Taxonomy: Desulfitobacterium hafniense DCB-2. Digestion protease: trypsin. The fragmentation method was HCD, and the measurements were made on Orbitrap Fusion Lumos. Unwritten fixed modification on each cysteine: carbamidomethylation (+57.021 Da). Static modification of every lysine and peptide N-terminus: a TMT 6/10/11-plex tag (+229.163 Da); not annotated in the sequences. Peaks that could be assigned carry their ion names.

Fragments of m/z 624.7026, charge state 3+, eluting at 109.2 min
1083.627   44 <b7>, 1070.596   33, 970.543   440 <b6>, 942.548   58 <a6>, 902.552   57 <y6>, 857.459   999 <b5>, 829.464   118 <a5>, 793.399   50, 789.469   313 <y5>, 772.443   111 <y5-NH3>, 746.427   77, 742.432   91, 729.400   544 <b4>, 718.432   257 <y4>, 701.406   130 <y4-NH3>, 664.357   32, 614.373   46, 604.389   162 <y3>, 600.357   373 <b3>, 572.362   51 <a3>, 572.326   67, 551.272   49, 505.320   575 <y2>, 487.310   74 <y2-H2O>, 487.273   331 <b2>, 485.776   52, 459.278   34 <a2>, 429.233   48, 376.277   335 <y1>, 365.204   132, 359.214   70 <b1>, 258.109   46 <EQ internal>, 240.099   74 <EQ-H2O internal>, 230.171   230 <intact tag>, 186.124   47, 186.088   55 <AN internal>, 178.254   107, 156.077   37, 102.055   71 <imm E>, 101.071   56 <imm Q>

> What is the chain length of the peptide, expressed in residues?
It contains 12 residues.

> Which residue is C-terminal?
That is lysine (K).

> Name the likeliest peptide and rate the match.
EQLEQLIANVEK, probability 99%

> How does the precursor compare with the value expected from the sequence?
Theoretical m/z 624.6996; mass error +4.8 ppm.